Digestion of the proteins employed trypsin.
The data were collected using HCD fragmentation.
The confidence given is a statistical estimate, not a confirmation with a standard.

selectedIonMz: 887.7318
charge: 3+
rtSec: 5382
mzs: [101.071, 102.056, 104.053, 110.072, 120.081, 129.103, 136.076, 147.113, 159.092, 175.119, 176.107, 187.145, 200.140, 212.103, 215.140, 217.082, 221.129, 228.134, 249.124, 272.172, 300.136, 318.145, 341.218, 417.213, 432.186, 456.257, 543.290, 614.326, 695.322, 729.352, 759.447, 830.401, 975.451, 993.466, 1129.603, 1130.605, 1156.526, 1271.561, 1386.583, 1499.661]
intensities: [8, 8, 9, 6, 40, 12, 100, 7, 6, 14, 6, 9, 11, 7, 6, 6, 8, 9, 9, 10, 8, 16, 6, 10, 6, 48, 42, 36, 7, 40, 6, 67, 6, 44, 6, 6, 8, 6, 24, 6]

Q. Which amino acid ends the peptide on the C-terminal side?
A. The residue is arginine (R).

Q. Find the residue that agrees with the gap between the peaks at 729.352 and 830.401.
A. The difference is 101.049, which corresponds to threonine (T), residue mass 101.048.

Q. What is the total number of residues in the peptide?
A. The peptide has 23 residues.

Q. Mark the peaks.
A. {"Q immonium": 101.071, "M immonium": 104.053, "F immonium": 120.081, "Y immonium": 136.076, "y1": 175.119, "internal TI-CO": 187.145, "internal TI": 215.140, "internal TD": 217.082, "a2": 221.129, "b2": 249.124, "y2": 272.172, "b3-H2O": 318.145, "b4-H2O": 417.213, "y4": 456.257, "y5": 543.290, "y6": 614.326, "b6-H2O": 695.322, "y7": 729.352, "y8": 830.401, "y9-H2O": 975.451, "y9": 993.466, "y10": 1156.526, "y11": 1271.561, "y12": 1386.583, "y13": 1499.661}

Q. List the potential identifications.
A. FTSVMFGYQTIDDYYTDASPSPR (99%)

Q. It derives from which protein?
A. Phospholipase ABHD3 (ABHD3, Q8WU67), residues 308 to 330.

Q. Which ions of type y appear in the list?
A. y1, y2, y4, y5, y6, y7, y8, y9, y10, y11, y12 and y13.

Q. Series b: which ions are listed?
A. b2.